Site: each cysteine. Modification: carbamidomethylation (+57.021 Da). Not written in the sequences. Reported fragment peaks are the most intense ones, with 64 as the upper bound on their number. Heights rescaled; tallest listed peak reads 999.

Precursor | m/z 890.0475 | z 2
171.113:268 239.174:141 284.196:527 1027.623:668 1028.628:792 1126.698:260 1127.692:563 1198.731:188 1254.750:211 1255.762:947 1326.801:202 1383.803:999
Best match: VALLGAGAVGSQVAALLLR
Assignment confidence: strong
Close rivals: none
PTMs: none | Chemical formula: C80H143N23O22 | Monoisotopic mass: 1778.0778 Da | Explained intensity: 47% | Cleavages seen: 5 of 18 | Order taken from the database: V1-A2, L4-A6, G7-A8, G10-R19
Interpreted peaks: 1028.628: y10+ 13C, 1027.623: y10+, 284.196: b3+, 171.113: b2+, 1126.698: y11+, 1254.750: y13+

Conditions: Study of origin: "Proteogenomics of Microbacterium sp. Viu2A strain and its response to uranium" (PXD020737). Species sampled: Microbacterium sp. Shotgun proteomics of the bacterium Microbacterium sp. Viu2A exposed to 10 µM uranyl nitrate versus an unexposed control. Cells were sampled 30 min, 4 h and 24 h after exposure, and proteins were identified against a database derived from the strain's complete genome. Experimental condition: strain: Viu2A. Digested with trypsin. Which instrument? Q Exactive HF.